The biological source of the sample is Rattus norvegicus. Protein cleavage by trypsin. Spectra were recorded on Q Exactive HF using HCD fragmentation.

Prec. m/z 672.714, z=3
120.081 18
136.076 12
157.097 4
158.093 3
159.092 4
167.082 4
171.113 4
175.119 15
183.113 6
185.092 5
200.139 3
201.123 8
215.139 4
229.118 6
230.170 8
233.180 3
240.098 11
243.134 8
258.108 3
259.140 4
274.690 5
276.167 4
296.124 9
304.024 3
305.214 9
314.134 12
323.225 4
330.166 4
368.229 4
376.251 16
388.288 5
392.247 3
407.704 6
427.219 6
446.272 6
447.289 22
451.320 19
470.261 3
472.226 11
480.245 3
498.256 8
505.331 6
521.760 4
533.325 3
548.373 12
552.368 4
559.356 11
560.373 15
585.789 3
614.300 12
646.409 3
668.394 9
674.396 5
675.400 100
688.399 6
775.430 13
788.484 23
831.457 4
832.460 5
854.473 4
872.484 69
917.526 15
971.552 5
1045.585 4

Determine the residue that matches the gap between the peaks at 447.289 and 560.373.
The spacing comes out at 113.084. That corresponds to leucine or isoleucine (L/I), residue mass 113.084.

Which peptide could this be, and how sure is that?
(tmtpro)-AALDLEQVPSELAVTR
Posterior probability: 0.99
Not ruled out: nothing close

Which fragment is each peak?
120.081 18 ?
136.076 12 ?
157.097 4 internal PS-CO
158.093 3 y1-NH3
159.092 4 ?
167.082 4 internal PS-H2O
171.113 4 internal AV
175.119 15 y1
183.113 6 internal VT-H2O
185.092 5 internal PS
200.139 3 ?
201.123 8 internal VT
215.139 4 internal LE-CO
229.118 6 internal LD
230.170 8 ?
233.180 3 ?
240.098 11 internal EQ-H2O
243.134 8 internal LE
258.108 3 internal EQ
259.140 4 y2-NH3
274.690 5 ?
276.167 4 y2
296.124 9 internal PSE-H2O
304.024 3 ?
305.214 9 tag ion
314.134 12 internal PSE
323.225 4 ?
330.166 4 internal SEL
368.229 4 ?
376.251 16 b1
388.288 5 ?
392.247 3 ?
407.704 6 ?
427.219 6 internal PSEL
446.272 6 y4
447.289 22 b2
451.320 19 ?
470.261 3 internal LEQV
472.226 11 ?
480.245 3 ?
498.256 8 internal PSELA
505.331 6 ?
521.760 4 ?
533.325 3 ?
548.373 12 ?
552.368 4 ?
559.356 11 y5
560.373 15 b3
585.789 3 ?
614.300 12 ?
646.409 3 ?
668.394 9 ?
674.396 5 ?
675.400 100 b4
688.399 6 y6
775.430 13 y7
788.484 23 b5
831.457 4 ?
832.460 5 ?
854.473 4 y8-H2O
872.484 69 y8
917.526 15 b6
971.552 5 y9
1045.585 4 b7